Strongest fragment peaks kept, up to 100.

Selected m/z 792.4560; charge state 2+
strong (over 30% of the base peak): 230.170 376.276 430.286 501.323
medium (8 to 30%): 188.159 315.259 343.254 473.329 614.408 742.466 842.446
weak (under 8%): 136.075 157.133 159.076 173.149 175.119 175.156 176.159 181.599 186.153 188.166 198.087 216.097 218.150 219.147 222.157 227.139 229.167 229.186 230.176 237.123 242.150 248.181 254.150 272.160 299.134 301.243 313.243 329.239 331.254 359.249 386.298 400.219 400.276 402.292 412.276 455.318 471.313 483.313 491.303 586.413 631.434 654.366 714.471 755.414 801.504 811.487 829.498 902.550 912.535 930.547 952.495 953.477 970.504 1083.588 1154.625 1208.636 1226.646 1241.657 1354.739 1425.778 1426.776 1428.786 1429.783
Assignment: [TMT6plex]-LSALQSTYDK[TMT6plex] - 99%
Modifications: a TMT 6/10/11-plex tag on the N-terminus and a TMT 6/10/11-plex tag on K10; Molecular formula: C65[13C]8H120N14[15N]2O22; Calculated monoisotopic mass: 1582.8972 Da; Protein: Early endosome antigen 1 (Eea1, A0A8I6AIN6); Location: 1161-1170; Measured neutral mass: 1582.897 Da
Interpreted peaks: 136.08 -> immonium Y | 159.08 -> int SA | 198.09 -> int QS-H2O | 216.10 -> int QS | 230.17 -> whole tag | 242.15 -> int LQ | 254.15 -> int SAL-H2O | 272.16 -> int SAL | 315.26 -> a(1) | 343.25 -> b(1) | 359.25 -> y(1)-NH3 | 376.28 -> y(1) | 400.22 -> int SALQ | 402.29 -> a(2) | 412.28 -> b(2)-H2O | 430.29 -> b(2) | 473.33 -> a(3) | 483.31 -> b(3)-H2O | 491.30 -> y(2) | 501.32 -> b(3) | 586.41 -> a(4) | 614.41 -> b(4) | 654.37 -> y(3) | 714.47 -> a(5) | 742.47 -> b(5) | 755.41 -> y(4) | 801.50 -> a(6) | 811.49 -> b(6)-H2O | 829.50 -> b(6) | 842.45 -> y(5) | 902.55 -> a(7) | 912.54 -> b(7)-H2O | 930.55 -> b(7) | 952.50 -> y(6)-H2O | 953.48 -> y(6)-NH3 | 970.50 -> y(6) | 1083.59 -> y(7) | 1154.63 -> y(8) | 1208.64 -> b(9) | 1241.66 -> y(9)

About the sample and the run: The sample comes from Rattus norvegicus. Experimental condition: material: whole brain. The proteins were cleaved with trypsin. Mass spectrometer Orbitrap Fusion, fragmentation HCD.